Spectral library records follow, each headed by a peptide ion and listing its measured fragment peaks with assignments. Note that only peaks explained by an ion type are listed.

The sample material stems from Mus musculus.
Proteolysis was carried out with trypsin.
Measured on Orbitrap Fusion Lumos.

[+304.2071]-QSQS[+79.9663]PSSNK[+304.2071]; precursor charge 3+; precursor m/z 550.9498
157.097 8 int(PS-28)
167.081 25 int(PS-18)
185.092 7 int(PS)
305.214 44 whole tag
405.278 11 a_1
433.273 88 b_1
451.320 100 y_1
502.294 11 b_2-18
520.305 61 b_2
548.336 13 y_2-17
565.363 55 y_2
566.275 9 y_7^2
635.368 8 y_3-17
648.363 42 b_3
652.394 64 y_3
717.385 55 b_4-98
722.401 7 y_4-17
739.426 49 y_4
836.479 17 y_5
905.501 15 y_6-98
1003.485 18 y_6
P(correct): 0.99

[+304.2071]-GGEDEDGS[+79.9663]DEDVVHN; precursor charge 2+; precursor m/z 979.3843
110.071 96 imm(H)
209.139 5 int(VH-28)
237.134 27 int(VH)
245.076 6 int(ED)
252.109 31 y_2-18
253.093 22 y_2-17
270.119 100 y_2
305.214 6 whole tag
336.202 4 int(VVH)
362.236 9 b_1
369.188 15 y_3
419.258 6 b_2
520.305 4 a_3
548.299 24 b_3
645.317 4 b_4-18
663.327 53 b_4
764.376 5 a_5
792.369 32 b_5
889.387 4 b_6-18
907.396 58 b_6
953.396 9 y_9-98
964.418 7 b_7
1148.466 29 b_9-98
1277.507 11 b_10-98
1392.536 87 b_11-98
1491.603 20 b_12-98
1590.670 9 b_13-98
P(correct): 0.99

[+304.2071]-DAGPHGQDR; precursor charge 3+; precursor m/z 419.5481
110.071 48 imm(H)
112.087 17 imm(R-17)
155.081 5 int(GP)
157.108 6 y_1-18
158.092 16 y_1-17
175.119 88 y_1
186.087 7 int(GQ)
195.087 9 int(HG)
207.124 9 int(PH-28)
235.119 17 int(PH)
273.122 17 y_2-17
290.146 7 y_2
292.140 5 int(GPH)
301.114 4 int(GQD)
305.214 28 whole tag
355.172 8 y_6^2
383.683 11 y_7^2
438.172 6 int(HGQD)
458.199 7 y_4-17
463.283 6 a_2
475.225 100 y_4
491.278 33 b_2
520.305 5 a_3
548.299 99 b_3
595.257 9 y_5-17
612.284 94 y_5
709.336 22 y_6
766.358 19 y_7
837.394 16 y_8
P(correct): 0.99

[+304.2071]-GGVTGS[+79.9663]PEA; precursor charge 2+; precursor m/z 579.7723
201.087 7 y_2-18
298.140 7 y_3-18
305.214 10 whole tag
316.150 20 y_3
362.236 7 b_1
385.171 9 y_4-98
419.257 31 b_2
442.193 12 y_5-98
518.325 100 b_3
530.784 3 precursor-98^2
591.378 8 a_4
601.362 29 b_4-18
619.373 77 b_4
676.394 10 b_5
745.415 50 b_6-98
P(correct): 0.99

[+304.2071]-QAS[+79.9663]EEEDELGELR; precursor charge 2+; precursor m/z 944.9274
158.092 19 y_1-17
175.119 67 y_1
288.202 26 y_2
305.214 37 whole tag
417.245 37 y_3
433.272 20 b_1
587.351 27 y_5
716.393 82 y_6
831.417 14 y_7
895.939 100 precursor-98^2
960.462 18 y_8
1089.508 26 y_9
1287.568 14 y_11-98
1358.602 27 y_12-98
P(correct): 0.99